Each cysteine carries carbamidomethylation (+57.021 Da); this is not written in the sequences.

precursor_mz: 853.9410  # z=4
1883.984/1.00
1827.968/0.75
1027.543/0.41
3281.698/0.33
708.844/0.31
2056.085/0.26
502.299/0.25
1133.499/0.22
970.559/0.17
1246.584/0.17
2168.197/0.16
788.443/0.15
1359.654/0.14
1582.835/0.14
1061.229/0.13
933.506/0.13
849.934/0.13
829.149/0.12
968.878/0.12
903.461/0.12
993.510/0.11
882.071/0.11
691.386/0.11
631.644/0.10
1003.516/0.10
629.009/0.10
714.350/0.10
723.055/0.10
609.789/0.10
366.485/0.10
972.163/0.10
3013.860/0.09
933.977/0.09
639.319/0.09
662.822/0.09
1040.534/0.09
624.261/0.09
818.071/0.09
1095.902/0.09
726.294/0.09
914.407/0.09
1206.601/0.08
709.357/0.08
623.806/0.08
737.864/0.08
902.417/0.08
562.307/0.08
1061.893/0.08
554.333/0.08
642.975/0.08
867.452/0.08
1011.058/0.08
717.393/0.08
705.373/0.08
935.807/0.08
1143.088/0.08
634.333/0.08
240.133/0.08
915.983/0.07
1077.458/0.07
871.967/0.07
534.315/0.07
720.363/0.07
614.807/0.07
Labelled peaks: 502.299 y5, 1582.835 y15, 1883.984 y18, 1027.543 y20++, 723.055 y21+++, 935.807 y27+++, 3281.698 y31, 1133.499 b10, 1246.584 b11, 1359.654 b12, 708.844 b13++, 1206.601 b22++, 933.506 y18-H2O++, 933.977 y18-NH3++
Hits:
- MTVYLHSEN(deam)GILGLGPFPLKNEVDADVINAGK	80%

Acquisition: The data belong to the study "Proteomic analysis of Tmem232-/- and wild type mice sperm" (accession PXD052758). The sample was obtained from Mus musculus. Experimental condition: material: sperm from caudal epididymis; time: 8 weeks old; multiplexed genotypes: Tmem232 knockout and wild type. Digestion: trypsin. Instrument: timsTOF Pro. The software merged each recognised isotope cluster into one peak at charge 1.